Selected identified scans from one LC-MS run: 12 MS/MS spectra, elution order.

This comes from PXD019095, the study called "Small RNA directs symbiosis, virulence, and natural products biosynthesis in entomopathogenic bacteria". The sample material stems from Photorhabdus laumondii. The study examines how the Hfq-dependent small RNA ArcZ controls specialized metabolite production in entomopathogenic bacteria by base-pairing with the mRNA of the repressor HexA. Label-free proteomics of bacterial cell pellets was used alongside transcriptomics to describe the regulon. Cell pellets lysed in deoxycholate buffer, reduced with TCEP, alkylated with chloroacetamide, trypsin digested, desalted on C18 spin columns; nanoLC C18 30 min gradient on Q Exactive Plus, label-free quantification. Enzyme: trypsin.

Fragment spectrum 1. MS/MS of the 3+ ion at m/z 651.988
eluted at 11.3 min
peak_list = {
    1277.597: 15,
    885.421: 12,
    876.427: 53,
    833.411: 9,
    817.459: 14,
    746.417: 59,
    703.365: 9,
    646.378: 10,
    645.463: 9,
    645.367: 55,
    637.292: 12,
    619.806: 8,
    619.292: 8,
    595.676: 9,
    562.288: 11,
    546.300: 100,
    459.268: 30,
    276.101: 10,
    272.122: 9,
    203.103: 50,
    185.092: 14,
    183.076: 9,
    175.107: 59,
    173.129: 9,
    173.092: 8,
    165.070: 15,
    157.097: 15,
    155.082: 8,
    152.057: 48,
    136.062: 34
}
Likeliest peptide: TTSTSAKSSGNDATVSGQVR, probable, 90%
Monoisotopic mass: 1952.9399 Da; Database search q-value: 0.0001
Fragment assignments:
y4	459.268
y5	546.300
y6	645.367
y7	746.417
y8	817.459
y13	1277.597
y14^2	703.365
y18^2	876.427
b2	203.103
b2-H2O	185.092
b3-H2O	272.122
b9-H2O	833.411
a2	175.107
int(AT-H2O)	155.082
int(AT)	173.092
y6 M+1	646.378

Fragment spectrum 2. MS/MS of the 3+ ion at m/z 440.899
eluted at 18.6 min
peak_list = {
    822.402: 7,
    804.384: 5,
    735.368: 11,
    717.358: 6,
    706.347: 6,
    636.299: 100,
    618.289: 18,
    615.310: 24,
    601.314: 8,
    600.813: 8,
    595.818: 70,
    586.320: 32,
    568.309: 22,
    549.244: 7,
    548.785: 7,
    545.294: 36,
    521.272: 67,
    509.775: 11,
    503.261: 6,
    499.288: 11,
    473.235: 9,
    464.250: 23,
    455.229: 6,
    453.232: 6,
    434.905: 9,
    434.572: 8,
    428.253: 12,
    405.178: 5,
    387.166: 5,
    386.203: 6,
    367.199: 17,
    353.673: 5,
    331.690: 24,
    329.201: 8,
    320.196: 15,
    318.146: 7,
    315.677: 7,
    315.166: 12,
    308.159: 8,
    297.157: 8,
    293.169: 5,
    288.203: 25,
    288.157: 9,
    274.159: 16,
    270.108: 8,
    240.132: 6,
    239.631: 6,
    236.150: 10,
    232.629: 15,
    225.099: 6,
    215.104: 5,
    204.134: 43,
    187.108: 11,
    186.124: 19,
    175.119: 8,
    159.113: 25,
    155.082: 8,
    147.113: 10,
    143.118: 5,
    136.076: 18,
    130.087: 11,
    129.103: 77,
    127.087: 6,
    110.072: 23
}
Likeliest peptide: GKEIASVDGPYGK, secure, 99%
Monoisotopic mass: 1319.6721 Da; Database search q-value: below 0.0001
Fragment assignments:
y1	147.113
y2	204.134
y3	367.199
y4	464.250
y4^2	232.629
y5	521.272
y6	636.299
y7	735.368
y8	822.402
b2	186.124
b3	315.166
b4	428.253
b5	499.288
b6	586.320
y1-H2O	129.103
y1-NH3	130.087
y2-NH3	187.108
y6-H2O	618.289
y7-H2O	717.358
y8-H2O	804.384
b3-H2O	297.157
b6-H2O	568.309
int(GP-CO)	127.087
int(GP)	155.082
int(VD)	215.104
int(DGP)	270.108
int(GPY)	318.146
immonium Y	136.076

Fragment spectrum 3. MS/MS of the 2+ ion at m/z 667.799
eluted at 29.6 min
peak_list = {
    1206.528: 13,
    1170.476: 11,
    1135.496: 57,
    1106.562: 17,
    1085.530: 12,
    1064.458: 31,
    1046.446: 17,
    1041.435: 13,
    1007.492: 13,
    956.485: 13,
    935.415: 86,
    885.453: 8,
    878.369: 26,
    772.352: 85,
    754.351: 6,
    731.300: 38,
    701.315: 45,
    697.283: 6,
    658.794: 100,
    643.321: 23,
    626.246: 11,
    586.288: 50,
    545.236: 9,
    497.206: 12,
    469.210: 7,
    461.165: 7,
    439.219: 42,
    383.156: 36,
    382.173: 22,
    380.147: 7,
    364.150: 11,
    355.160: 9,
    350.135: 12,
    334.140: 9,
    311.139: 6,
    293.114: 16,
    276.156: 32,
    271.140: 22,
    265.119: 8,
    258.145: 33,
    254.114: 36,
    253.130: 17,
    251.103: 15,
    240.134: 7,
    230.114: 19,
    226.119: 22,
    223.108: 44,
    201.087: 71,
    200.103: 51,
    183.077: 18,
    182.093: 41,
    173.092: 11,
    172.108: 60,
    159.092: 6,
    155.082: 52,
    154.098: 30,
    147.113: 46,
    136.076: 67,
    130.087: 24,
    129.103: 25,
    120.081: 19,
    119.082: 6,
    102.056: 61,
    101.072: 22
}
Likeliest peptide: QAAEYADFYEK, secure, 99%
Monoisotopic mass: 1333.5826 Da; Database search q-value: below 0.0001
Fragment assignments:
y1	147.113
y2	276.156
y3	439.219
y4	586.288
y5	701.315
y6	772.352
y7	935.415
y8	1064.458
y9	1135.496
y10	1206.528
b2	200.103
b3	271.140
y1-H2O	129.103
y1-NH3	130.087
y2-H2O	258.145
y8-H2O	1046.446
b2-H2O	182.093
b2-NH3	183.077
b3-H2O	253.130
b3-NH3	254.114
b4-H2O	382.173
b4-NH3	383.156
b5-H2O	545.236
b7-H2O	731.300
b8-H2O	878.369
b9-H2O	1041.435
b10-H2O	1170.476
a1	101.072
a2	172.108
precursor-H2O^2	658.794
int(AE-CO)	173.092
int(AE)	201.087
int(EY-CO)	265.119
int(EY)	293.114
int(FY)	311.139
int(ADF)	334.140
int(YAD)	350.135
int(AEY)	364.150
int(YADF)	497.206
immonium E	102.056
immonium F	120.081
immonium Y	136.076

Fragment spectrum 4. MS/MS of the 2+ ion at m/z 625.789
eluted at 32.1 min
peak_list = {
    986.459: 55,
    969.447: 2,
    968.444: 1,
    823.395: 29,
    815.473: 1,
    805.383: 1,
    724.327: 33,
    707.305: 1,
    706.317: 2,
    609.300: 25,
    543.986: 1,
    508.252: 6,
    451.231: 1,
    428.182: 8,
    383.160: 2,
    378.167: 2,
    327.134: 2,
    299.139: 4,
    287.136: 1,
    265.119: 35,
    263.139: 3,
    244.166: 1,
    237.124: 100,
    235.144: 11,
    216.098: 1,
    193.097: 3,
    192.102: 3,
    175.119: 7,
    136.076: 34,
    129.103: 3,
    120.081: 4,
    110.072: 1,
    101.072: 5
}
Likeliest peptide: TYYVDTGFER, secure, 99%
Monoisotopic mass: 1249.5615 Da; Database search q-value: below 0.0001
Fragment assignments:
y1	175.119
y3	451.231
y4	508.252
y5	609.300
y6	724.327
y7	823.395
y8	986.459
b2	265.119
b3	428.182
y2-NH3	287.136
y6-H2O	706.317
y6-NH3	707.305
y7-H2O	805.383
y8-H2O	968.444
a2	237.124
int(YV-CO)	235.144
int(YV)	263.139
int(YY-CO)	299.139
int(YY)	327.134
int(YVD)	378.167
immonium F	120.081
immonium Y	136.076
y8-H2O M+1	969.447

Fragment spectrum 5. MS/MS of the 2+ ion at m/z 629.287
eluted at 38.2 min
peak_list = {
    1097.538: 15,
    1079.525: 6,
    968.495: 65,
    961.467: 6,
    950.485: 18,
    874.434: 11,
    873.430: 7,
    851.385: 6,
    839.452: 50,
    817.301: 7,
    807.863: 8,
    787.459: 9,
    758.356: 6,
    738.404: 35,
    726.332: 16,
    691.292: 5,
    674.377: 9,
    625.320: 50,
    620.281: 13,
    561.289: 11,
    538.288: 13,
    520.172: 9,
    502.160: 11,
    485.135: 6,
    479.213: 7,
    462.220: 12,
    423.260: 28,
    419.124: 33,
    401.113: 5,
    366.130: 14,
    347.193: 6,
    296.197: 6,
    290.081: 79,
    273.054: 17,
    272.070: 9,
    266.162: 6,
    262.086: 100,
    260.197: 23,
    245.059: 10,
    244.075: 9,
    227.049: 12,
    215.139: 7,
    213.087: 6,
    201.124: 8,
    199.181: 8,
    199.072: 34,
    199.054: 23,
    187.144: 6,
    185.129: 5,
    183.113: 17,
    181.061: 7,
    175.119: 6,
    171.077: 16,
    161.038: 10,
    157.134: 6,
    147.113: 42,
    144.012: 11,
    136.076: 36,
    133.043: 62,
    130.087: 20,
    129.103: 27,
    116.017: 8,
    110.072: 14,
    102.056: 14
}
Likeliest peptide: C(cam)EETLSDYLK, secure, 99%
Monoisotopic mass: 1256.5595 Da; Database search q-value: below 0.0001
Fragment assignments:
y1	147.113
y2	260.197
y3	423.260
y4	538.288
y5	625.320
y6	738.404
y7	839.452
y8	968.495
y9	1097.538
b2	290.081
b3	419.124
b4	520.172
y1-H2O	129.103
y1-NH3	130.087
y8-H2O	950.485
y9-H2O	1079.525
b2-H2O	272.070
b3-H2O	401.113
b4-H2O	502.160
b7-H2O	817.301
a1	133.043
a2	262.086
precursor-H2O^2	620.281
int(LS-H2O)	183.113
int(TL-CO)	187.144
int(LS)	201.124
int(TL)	215.139
int(SDY)	366.130
int(LSDY)	479.213
immonium E	102.056
immonium Y	136.076

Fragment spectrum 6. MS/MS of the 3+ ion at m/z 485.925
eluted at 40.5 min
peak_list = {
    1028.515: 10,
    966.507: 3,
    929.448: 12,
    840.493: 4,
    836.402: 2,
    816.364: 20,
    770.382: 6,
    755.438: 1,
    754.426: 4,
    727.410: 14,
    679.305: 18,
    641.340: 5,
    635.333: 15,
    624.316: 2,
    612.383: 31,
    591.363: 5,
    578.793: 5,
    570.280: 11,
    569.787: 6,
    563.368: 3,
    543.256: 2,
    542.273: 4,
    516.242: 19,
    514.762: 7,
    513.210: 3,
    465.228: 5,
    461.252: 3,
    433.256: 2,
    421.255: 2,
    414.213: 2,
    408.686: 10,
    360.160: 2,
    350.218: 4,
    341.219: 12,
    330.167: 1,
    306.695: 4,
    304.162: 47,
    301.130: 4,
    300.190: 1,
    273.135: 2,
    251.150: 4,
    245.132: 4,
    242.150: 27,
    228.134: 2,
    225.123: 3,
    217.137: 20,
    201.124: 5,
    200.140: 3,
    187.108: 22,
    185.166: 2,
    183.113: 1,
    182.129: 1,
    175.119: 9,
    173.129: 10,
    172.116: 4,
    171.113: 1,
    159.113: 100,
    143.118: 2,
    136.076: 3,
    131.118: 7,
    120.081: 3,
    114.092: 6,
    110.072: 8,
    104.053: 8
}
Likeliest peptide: SVLQVLHYPDER, secure, 99%
Monoisotopic mass: 1454.7518 Da; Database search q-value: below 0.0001
Fragment assignments:
y1	175.119
y2	304.162
y4	516.242
y5	679.305
y6	816.364
y6^2	408.686
y7	929.448
y7^2	465.228
y8	1028.515
y8^2	514.762
y9^2	578.793
y10^2	635.333
b2	187.108
b3	300.190
y9-H2O^2	569.787
y9-NH3^2	570.280
a2	159.113
int(QV-CO)	200.140
int(QV)	228.134
int(LQ)	242.150
int(LH)	251.150
int(HY-CO)	273.135
int(HY)	301.130
int(VLQ)	341.219
int(VLH)	350.218
int(LHY)	414.213
int(HYPD)	513.210
immonium H	110.072
immonium Y	136.076
Probable second peptide in the scan: SLEVYFGR, 2+, precursor 485.75. Ions: b2 201.124, b3 330.167, y4 542.273, y5 641.340, y6 770.382

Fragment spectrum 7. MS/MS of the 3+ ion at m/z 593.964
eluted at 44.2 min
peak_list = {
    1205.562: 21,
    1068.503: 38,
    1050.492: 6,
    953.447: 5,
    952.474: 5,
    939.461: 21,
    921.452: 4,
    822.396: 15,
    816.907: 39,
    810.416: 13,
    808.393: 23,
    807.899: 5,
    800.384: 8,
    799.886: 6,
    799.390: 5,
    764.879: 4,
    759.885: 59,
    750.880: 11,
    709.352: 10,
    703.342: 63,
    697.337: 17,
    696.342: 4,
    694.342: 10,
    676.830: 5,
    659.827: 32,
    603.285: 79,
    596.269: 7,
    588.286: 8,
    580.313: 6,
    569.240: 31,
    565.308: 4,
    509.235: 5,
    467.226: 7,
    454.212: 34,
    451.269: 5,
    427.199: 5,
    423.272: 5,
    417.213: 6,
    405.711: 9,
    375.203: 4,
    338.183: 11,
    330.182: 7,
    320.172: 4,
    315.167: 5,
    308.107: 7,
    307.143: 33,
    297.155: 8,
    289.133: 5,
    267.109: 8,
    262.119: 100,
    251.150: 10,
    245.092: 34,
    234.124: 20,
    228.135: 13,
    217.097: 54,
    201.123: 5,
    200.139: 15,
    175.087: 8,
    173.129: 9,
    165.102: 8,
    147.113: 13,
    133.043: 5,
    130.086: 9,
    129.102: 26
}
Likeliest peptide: FNLSLHEELKDFC(cam)K, secure, 99%
Monoisotopic mass: 1778.8662 Da; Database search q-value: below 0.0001
Fragment assignments:
y1	147.113
y2	307.143
y3	454.212
y4	569.240
y5	697.337
y6	810.416
y6^2	405.711
y7	939.461
y8	1068.503
y9	1205.562
y9^2	603.285
y10^2	659.827
y11^2	703.342
y12^2	759.885
y13^2	816.907
b2	262.119
b3	375.203
y1-H2O	129.102
y1-NH3	130.086
y2-H2O	289.133
y7-H2O	921.452
y8-H2O	1050.492
y12-H2O^2	750.880
y13-H2O^2	807.899
b2-NH3	245.092
a2	234.124
precursor-NH3^3	588.286
int(LS-CO)	173.129
int(NL-CO)	200.139
int(LS)	201.123
int(NL)	228.135
int(LH)	251.150
int(HE)	267.109
int(NLS-H2O)	297.155
int(FC(cam))	308.107
int(NLS)	315.167
int(SLH-H2O)	320.172
int(SLH)	338.183
int(LSLH)	451.269
int(SLHE)	467.226
int(LHEE)	509.235
immonium C(cam)	133.043

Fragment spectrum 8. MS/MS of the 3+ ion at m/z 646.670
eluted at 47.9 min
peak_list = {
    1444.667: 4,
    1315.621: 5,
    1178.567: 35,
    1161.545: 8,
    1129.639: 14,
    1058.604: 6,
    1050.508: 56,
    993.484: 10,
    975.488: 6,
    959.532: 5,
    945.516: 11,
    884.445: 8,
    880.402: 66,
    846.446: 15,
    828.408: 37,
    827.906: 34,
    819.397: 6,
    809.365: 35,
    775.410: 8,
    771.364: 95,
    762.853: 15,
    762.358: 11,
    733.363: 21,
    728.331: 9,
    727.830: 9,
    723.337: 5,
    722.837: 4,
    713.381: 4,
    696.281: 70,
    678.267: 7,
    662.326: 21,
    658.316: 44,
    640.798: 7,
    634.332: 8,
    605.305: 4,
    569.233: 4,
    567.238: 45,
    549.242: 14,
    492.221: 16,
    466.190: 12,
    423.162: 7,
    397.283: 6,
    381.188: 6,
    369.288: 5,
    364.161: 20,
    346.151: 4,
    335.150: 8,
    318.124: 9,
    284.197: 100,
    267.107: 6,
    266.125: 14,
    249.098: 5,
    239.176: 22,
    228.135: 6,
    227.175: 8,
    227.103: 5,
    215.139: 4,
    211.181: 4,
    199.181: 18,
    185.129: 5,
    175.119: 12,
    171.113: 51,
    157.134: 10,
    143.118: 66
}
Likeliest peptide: GLLLPEHQGIAIETMC(cam)R, secure, 99%
Monoisotopic mass: 1936.9863 Da; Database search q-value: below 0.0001
Fragment assignments:
y1	175.119
y2	335.150
y3	466.190
y4	567.238
y5	696.281
y6	809.365
y7	880.402
y8	993.484
y9	1050.508
y10	1178.567
y11	1315.621
y11^2	658.316
y12	1444.667
y12^2	722.837
y13^2	771.364
y14^2	827.906
y15^2	884.445
b2	171.113
b3	284.197
b4	397.283
b9	945.516
b10	1058.604
b11	1129.639
y2-NH3	318.124
y5-H2O	678.267
y10-NH3	1161.545
y13-H2O^2	762.358
y13-NH3^2	762.853
y14-NH3^2	819.397
a2	143.118
a4	369.288
int(IA-CO)	157.134
int(IA)	185.129
int(LL-CO)	199.181
int(PE)	227.103
int(LL)	227.175
int(EH-H2O)	249.098
int(HQ)	266.125
int(EH)	267.107
int(PEH-H2O)	346.151
int(PEH)	364.161
int(PEHQ)	492.221
int(PEHQG)	549.242
int(PEHQGI)	662.326
y12^2 M+1	723.337
y14^2 M+1	828.408

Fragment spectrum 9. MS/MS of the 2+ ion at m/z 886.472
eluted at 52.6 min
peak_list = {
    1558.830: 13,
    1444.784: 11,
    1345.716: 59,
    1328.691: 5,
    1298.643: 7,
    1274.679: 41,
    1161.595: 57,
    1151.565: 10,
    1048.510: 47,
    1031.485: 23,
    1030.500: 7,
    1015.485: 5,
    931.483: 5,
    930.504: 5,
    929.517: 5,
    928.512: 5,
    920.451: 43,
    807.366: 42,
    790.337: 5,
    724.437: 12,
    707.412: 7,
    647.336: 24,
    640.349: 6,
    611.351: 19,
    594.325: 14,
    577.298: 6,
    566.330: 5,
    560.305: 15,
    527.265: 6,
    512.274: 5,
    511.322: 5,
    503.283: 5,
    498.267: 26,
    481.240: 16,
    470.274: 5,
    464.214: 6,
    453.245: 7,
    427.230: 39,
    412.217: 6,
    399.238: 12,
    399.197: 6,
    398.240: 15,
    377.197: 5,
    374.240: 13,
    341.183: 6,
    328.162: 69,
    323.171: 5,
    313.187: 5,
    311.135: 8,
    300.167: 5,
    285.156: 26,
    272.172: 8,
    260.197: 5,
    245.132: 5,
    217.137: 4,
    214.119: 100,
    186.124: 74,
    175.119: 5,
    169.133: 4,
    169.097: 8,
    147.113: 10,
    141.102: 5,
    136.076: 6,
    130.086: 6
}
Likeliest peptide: NVNVALLQLC(cam)SGENIK, secure, 99%
Monoisotopic mass: 1770.9298 Da; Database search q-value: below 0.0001
Fragment assignments:
y1	147.113
y2	260.197
y3	374.240
y4	503.283
y5	560.305
y6	647.336
y7	807.366
y8	920.451
y9	1048.510
y10	1161.595
y11	1274.679
y12	1345.716
y13	1444.784
y14	1558.830
b2	214.119
b3	328.162
b4	427.230
b5	498.267
b6	611.351
b7	724.437
y1-NH3	130.086
y7-NH3	790.337
y9-H2O	1030.500
y9-NH3	1031.485
y12-NH3	1328.691
b3-NH3	311.135
b5-NH3	481.240
b6-NH3	594.325
b7-NH3	707.412
a2	186.124
a3	300.167
a4	399.238
a5	470.274
int(NVA)	285.156
int(VNV)	313.187
int(NVAL)	398.240

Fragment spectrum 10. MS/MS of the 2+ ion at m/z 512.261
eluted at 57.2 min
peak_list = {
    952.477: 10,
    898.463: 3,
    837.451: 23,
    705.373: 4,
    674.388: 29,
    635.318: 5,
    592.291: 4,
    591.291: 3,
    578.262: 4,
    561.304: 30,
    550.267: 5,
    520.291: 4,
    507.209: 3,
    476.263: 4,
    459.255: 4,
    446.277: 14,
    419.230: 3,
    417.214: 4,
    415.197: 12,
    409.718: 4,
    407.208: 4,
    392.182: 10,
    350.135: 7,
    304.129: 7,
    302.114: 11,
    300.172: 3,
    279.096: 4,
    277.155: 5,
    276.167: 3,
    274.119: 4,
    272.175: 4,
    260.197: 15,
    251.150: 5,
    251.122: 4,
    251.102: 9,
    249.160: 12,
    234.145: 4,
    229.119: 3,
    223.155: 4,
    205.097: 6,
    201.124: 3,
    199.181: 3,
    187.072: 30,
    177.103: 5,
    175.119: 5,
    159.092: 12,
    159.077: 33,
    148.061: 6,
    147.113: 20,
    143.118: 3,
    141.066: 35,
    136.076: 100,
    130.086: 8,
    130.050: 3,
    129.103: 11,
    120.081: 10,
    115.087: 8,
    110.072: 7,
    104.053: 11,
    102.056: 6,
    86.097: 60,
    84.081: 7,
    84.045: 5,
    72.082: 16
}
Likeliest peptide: ADYLDWLK, secure, 99%
Monoisotopic mass: 1022.5073 Da; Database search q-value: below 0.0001
Fragment assignments:
y1	147.113
y2	260.197
y3	446.277
y4	561.304
y5	674.388
y6	837.451
y6^2	419.230
y7	952.477
b2	187.072
b3	350.135
y1-H2O	129.103
y1-NH3	130.086
a2	159.077
int(LD-CO)	201.124
int(LD)	229.119
int(YL-CO)	249.160
int(DY-CO)	251.102
int(WL-CO)	272.175
int(DW-CO)	274.119
int(YL)	277.155
int(DY)	279.096
int(WL)	300.172
int(DW)	302.114
int(DYL)	392.182
int(LDW)	415.197
int(DYLD)	507.209
int(YLDW)	578.262
immonium K-NH3	84.081
immonium L/I	86.097
immonium Y	136.076
immonium W	159.092

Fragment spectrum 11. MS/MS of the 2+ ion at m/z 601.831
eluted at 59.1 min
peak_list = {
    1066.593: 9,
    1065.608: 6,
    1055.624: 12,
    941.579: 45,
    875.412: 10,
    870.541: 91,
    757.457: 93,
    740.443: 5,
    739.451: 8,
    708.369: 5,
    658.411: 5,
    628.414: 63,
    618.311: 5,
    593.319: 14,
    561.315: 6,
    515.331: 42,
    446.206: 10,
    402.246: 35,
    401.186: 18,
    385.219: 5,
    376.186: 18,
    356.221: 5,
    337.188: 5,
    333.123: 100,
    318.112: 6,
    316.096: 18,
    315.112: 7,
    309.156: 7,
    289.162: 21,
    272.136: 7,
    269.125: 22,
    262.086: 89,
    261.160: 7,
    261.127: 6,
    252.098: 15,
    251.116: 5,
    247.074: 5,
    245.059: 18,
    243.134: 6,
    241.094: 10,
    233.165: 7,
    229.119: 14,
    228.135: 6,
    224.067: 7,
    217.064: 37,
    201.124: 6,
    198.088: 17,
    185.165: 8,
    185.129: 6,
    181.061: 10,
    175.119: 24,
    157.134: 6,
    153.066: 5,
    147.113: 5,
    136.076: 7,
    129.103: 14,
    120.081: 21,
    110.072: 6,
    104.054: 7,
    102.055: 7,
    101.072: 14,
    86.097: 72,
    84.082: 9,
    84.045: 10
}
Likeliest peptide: M(ox)NALELLLNR, secure, 99%
Monoisotopic mass: 1201.6489 Da; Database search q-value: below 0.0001
Fragment assignments:
y1	175.119
y2	289.162
y3	402.246
y4	515.331
y5	628.414
y6	757.457
y7	870.541
y8	941.579
y9	1055.624
b2	262.086
b3	333.123
b4	446.206
y2-NH3	272.136
y3-NH3	385.219
y6-H2O	739.451
b2-CH4SO	198.088
b2-NH3	245.059
b3-CH4SO	269.125
b3-H2O	315.112
b3-NH3	316.096
precursor-NH3^2	593.319
int(AL-CO)	157.134
int(AL)	185.129
int(LN)	228.135
int(LE)	243.134
int(LEL)	356.221
immonium E-H2O	84.045
immonium L/I	86.097
immonium E	102.055
immonium M	104.054
y6-H2O M+1	740.443

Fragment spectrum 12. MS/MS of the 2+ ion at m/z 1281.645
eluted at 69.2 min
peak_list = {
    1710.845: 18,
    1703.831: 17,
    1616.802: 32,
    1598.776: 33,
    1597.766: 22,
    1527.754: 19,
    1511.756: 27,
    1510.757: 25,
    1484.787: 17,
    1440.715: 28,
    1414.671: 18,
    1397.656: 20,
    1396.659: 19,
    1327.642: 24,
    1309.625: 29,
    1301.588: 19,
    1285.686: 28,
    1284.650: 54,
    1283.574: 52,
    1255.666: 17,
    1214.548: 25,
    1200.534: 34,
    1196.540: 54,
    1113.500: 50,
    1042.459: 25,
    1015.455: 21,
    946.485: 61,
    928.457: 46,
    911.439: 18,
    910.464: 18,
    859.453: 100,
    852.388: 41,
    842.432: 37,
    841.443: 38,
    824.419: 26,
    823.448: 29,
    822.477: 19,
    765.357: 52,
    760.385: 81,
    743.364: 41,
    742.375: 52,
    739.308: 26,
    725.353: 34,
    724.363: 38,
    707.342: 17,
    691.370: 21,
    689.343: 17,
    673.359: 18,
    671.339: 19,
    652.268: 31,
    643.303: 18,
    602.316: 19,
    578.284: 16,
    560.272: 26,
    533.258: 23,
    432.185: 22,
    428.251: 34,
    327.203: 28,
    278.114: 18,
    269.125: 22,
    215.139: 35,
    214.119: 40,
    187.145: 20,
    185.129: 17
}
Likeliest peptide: VNITSSSAVSPGGYNYIYNATLLAS, probable, 90%
Monoisotopic mass: 2561.2649 Da; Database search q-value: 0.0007
Fragment assignments:
y15	1616.802
y16	1703.831
b2	214.119
b3	327.203
b4	428.251
b6	602.316
b7	689.343
b8	760.385
b9	859.453
b10	946.485
b16	1597.766
b17	1710.845
y15-H2O	1598.776
b7-H2O	671.339
b8-H2O	742.375
b8-NH3	743.364
b9-H2O	841.443
b9-NH3	842.432
int(GGY)	278.114
int(PGGYNY)	652.268